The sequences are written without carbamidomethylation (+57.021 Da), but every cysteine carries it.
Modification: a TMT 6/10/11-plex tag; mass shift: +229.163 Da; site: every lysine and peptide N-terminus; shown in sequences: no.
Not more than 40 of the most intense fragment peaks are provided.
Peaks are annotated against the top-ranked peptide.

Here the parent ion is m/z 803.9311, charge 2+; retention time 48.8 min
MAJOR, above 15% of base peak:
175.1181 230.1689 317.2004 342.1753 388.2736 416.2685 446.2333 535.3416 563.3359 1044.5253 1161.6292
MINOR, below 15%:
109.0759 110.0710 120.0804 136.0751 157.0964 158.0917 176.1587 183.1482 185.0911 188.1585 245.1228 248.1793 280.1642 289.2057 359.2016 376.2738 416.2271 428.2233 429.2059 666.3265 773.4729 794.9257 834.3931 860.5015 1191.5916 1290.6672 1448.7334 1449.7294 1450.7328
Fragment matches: 120.0804 -> Imm-F, 157.0964 -> int SP-CO, 158.0917 -> y1-NH3, 175.1181 -> y1, 185.0911 -> int SP, 230.1689 -> cleaved tag, 245.1228 -> y2-NH3, 289.2057 -> a1, 317.2004 -> b1, 342.1753 -> y3-NH3, 359.2016 -> y3, 388.2736 -> a2, 416.2685 -> b2, 428.2233 -> y4-H2O, 429.2059 -> y4-NH3, 446.2333 -> y4, 535.3416 -> a3, 563.3359 -> b3, 773.4729 -> b5, 794.9257 -> parent-H2O++, 834.3931 -> y8, 860.5015 -> b6, 1044.5253 -> y10, 1161.6292 -> b9, 1191.5916 -> y11, 1290.6672 -> y12
Ranking:
#1 SVFPLSVSDSPSR, 99%
Error: -5.5 ppm
Share of listed intensity explained: 84%
Cleavages seen: 8 of 12
Taxon: Mus musculus
Residues whose order the peaks leave open: P4-L5, V7-D9, P11-S12

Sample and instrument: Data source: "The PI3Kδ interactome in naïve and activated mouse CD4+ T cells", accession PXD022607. In terms of species, the sample is from Mus musculus. Experimental condition: material: CD4+ T cell blasts; extract: streptavidin affinity purification; mixed: p110δ-AviTag vs control pull-down, unstimulated vs TCR-stimulated. Protein cleavage by trypsin. Peptides were fragmented with HCD and the spectra were recorded on Q Exactive Plus.